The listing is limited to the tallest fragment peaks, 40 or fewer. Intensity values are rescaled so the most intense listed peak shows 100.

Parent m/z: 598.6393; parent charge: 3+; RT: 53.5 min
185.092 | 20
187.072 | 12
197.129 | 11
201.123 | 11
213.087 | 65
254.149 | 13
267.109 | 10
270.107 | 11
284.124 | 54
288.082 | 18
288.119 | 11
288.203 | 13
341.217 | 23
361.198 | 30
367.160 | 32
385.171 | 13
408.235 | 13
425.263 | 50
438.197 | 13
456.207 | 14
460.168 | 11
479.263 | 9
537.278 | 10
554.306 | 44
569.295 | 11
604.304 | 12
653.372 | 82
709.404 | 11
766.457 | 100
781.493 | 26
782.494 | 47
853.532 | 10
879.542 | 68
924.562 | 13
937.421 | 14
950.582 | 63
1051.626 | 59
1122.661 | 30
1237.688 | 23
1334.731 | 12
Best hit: TADGDPDATALLVEHIR, 99%
Modified residues: none
Elemental formula: C76H124N22O28
Calculated mass: 1792.8955 Da
Mass error: +0.3 ppm
Explained intensity: 76%
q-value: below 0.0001
Order not shown by the fragments: T1-D3, G4-D5, I16-R17
Fragment annotation:
y2: 288.203
y3: 425.263
y4: 554.306
y5: 653.372
y6: 766.457
y7: 879.542
y8: 950.582
y9: 1051.626
y10: 1122.661
y11: 1237.688
y12: 1334.731
b3: 288.119
b5: 460.168
y3-NH3: 408.235
y4-NH3: 537.278
b3-H2O: 270.107
internal DP-CO: 185.092
internal AD: 187.072
internal DP: 213.087
internal EH: 267.109
internal PDA: 284.124
internal DGD: 288.082
internal PDAT: 385.171
internal PDATA: 456.207
internal LVEH: 479.263
internal PDATAL: 569.295

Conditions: The material is from Leishmania mexicana MHOM/GT/2001/U1103. Sample conditions: strain: MHOM/GT/2001/U1103 Cas9 T7; material: flagellar skeletons (axonemes) of promastigotes; genotype: parental (Cas9 T7); extract: detergent- and salt-insoluble flagellar skeleton fraction. The digesting enzyme was trypsin. Mass spectrometer: Q Exactive. Fragmentation method: HCD.